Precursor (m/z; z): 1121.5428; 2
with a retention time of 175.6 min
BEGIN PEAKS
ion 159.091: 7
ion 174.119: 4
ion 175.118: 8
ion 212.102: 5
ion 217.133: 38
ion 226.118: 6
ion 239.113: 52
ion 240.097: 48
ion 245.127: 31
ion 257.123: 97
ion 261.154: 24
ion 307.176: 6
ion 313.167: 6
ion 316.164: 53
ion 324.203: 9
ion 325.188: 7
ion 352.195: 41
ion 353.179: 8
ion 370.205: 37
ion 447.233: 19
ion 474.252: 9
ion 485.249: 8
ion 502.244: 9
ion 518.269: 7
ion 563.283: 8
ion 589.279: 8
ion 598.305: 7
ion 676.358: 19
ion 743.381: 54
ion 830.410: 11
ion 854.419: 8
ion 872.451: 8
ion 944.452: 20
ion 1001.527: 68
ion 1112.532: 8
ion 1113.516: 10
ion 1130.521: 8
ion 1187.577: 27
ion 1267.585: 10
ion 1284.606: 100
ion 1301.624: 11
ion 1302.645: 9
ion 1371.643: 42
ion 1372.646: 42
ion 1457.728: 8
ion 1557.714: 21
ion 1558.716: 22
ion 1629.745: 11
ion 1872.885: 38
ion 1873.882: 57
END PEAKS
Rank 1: QQIPFAWSPGWNSPQAWNK
Assignment confidence: 99%
Formula: C106H144N28O27; Theoretical neutral mass: 2241.0756 Da; Explained intensity: 77%; Cleavages seen: 12 of 18; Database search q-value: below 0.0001; Source protein: NADH-quinone oxidoreductase subunit G (nuoG, Q9I0J6); Residues: 746-764; Species: Pseudomonas aeruginosa; Precursor neutral mass: 2241.071 Da; Residues whose order the peaks leave open: P4-A6, P9-G10, P14-Q15, N18-K19
Ion assignments: 261.154 (y(2)+ +NK), 447.233 (y(3)+ +W), 518.269 (y(4)+ +A), 743.381 (y(6)+ +PQ), 830.410 (y(7)+ +S), 944.452 (y(8)+ +N), 1130.521 (y(9)+ +W), 1284.606 (y(11)+ +PG), 1371.643 (y(12)+ +S), 1557.714 (y(13)+ +W), 1872.885 (y(16)+ +PFA), 257.123 (b(2)+ +QQ), 370.205 (b(3)+ +I), 1267.585 (y(11)-NH3+), 239.113 (b(2)-H2O+), 240.097 (b(2)-NH3+), 352.195 (b(3)-H2O+), 353.179 (b(3)-NH3+), 854.419 (b(7)-NH3+), 217.133 (internal-PF-CO), 226.118 (internal-PQ), 245.127 (internal-PF), 316.164 (internal-PFA), 502.244 (internal-PFAW), 159.091 (imm(W)), 1372.646 (y(12)+ 13C), 1558.716 (y(13)+ 13C), 1873.882 (y(16)+ 13C)

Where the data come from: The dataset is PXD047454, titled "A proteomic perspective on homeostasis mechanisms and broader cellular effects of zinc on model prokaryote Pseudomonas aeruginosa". Species sampled: Pseudomonas aeruginosa PAO1. The sample: material: cells; medium: M9 minimal medium; time: 16 h (mid-log phase). Digested with trypsin. For these measurements the instrument was Q Exactive.